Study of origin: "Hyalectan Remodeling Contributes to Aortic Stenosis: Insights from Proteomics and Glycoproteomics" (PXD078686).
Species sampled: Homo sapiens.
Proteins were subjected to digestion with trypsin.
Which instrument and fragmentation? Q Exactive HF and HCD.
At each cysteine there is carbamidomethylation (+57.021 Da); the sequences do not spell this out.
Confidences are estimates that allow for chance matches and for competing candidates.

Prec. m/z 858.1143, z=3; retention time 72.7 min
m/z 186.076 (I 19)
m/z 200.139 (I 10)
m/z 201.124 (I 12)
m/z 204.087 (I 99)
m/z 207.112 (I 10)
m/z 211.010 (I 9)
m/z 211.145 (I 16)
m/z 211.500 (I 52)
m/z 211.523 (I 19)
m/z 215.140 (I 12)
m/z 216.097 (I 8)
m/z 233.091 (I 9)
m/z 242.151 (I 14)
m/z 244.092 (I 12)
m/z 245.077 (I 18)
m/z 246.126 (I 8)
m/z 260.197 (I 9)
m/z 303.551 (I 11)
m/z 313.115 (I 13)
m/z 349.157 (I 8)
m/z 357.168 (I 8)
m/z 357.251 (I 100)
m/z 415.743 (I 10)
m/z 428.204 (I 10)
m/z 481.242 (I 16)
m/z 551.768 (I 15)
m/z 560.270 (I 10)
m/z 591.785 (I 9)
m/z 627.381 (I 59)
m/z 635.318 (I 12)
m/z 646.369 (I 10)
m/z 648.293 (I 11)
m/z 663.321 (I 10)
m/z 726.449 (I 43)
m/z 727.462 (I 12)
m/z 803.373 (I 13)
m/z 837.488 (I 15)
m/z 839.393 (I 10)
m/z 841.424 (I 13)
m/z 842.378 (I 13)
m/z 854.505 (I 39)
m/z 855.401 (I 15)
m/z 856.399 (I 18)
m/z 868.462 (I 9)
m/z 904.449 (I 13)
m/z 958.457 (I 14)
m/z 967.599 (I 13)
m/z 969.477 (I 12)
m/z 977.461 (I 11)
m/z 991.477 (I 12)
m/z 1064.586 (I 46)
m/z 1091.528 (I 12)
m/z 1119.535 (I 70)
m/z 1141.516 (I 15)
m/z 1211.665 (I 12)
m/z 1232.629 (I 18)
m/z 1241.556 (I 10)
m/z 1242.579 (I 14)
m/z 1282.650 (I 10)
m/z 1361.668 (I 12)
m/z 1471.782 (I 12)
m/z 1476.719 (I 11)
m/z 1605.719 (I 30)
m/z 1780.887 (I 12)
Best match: YDLSRPTASQLEDELQVGNVPLK
Probability correct: 0.99
Mods: none; Chemical formula: C112H182N30O39; Matched intensity: 47%; Backbone bonds with an ion: 13 of 22; Protein's organism: Homo sapiens; Residues whose order the peaks leave open: Y1-R5, P6-A8, G18-V20, L22-K23
Ion assignments: 201.12: int(LS), 211.15: int(PL), 216.10: int(SQ), 242.15: int(QL), 245.08: int(ED), 260.20: y2+, 357.25: y3+, 551.77: b10-NH3++, 560.27: b10++, 627.38: y6+, 635.32: b5+, 726.45: y7+, 803.37: b14++, 837.49: y8-NH3+, 854.51: y8+, 904.45: b8+, 967.60: y9+, 991.48: b9+, 1119.54: b10+, 1211.67: y11+, 1232.63: b11+, 1361.67: b12+, 1476.72: b13+, 1605.72: b14+